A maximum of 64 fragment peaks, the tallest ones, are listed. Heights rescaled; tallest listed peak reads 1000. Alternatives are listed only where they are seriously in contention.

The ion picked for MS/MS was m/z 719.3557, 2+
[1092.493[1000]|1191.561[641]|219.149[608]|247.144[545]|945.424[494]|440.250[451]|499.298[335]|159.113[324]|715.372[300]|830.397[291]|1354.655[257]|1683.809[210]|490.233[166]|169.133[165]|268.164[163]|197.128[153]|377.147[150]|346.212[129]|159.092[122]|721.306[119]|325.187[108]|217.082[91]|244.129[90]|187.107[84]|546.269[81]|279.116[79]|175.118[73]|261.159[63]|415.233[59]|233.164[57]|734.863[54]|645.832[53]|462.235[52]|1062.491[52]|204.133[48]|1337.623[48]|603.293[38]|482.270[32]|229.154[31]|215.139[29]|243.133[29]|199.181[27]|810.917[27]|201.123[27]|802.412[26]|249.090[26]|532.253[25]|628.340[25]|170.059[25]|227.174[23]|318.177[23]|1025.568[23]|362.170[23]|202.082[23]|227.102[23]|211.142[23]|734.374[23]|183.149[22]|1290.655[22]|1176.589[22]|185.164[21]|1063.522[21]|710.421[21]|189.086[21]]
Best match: FVVFDDSEPVQR
Confidence: very high
Runners-up: -
Modifications: none | Formula: C65H96N16O21 | Mass error: +2.3 ppm | Intensity explained: 60% | Cleavages seen: 8 of 11 | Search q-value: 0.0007 | Source protein: Ras GTPase-activating protein-binding protein 2 (G3BP2, Q9UN86) | Position in protein: 376-387 | Precursor neutral mass: 1436.697 Da
Matched peaks: 1092.49 y9 | 1191.56 y10 | 219.15 a2 | 247.14 b2 | 945.42 y8 | 499.30 y4 | 715.37 y6 | 830.40 y7 | 169.13 internal-PV-CO | 197.13 internal-PV | 346.21 b3 | 325.19 internal-PVQ | 217.08 internal-SE | 175.12 y1 | 482.27 y4-NH3 | 628.34 y5 | 362.17 internal-VFD | 227.10 internal-EP | 189.09 internal-SE-CO

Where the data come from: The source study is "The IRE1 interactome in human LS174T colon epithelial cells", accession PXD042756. The sample was prepared from Homo sapiens. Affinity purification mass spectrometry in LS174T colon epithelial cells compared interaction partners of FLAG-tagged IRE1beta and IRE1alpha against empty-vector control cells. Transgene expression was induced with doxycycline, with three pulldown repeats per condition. The protease here was trypsin. Analysis was carried out on Q Exactive. The peak lists were processed by MaxQuant, which moves fragments of known charge to their 1+ m/z.